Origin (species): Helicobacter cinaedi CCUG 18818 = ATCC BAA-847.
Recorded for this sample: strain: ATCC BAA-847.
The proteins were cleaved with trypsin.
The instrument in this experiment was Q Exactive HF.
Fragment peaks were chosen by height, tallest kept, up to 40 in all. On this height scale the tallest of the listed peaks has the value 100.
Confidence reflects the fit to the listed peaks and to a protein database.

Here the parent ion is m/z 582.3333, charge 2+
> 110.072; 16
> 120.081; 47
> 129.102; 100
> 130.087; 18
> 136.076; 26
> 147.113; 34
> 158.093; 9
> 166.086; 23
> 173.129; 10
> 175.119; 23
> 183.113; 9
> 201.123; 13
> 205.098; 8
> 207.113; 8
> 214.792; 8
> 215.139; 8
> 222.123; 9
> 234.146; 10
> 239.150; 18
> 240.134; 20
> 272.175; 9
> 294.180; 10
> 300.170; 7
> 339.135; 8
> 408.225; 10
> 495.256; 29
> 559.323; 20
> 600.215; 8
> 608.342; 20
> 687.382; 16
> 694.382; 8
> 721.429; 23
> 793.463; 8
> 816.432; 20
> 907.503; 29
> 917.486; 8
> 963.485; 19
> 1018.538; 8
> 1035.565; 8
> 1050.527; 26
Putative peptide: KQWIISNFK [0.99]
Modified residues: none
Formula: C56H86N14O13
Theoretical neutral mass: 1162.6499 Da
Bond coverage: 8 of 8
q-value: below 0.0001
Neutral mass: 1162.652 Da
Fragment matches: 129.102 y1-18, 120.081 imm(F), 147.113 y1, 495.256 y4, 907.503 y7, 721.429 y6, 608.342 y5, 240.134 b2-17, 239.150 b2-18, 130.087 y1-17, 294.180 y2, 408.225 y3, 1035.565 y8, 1018.538 y8-17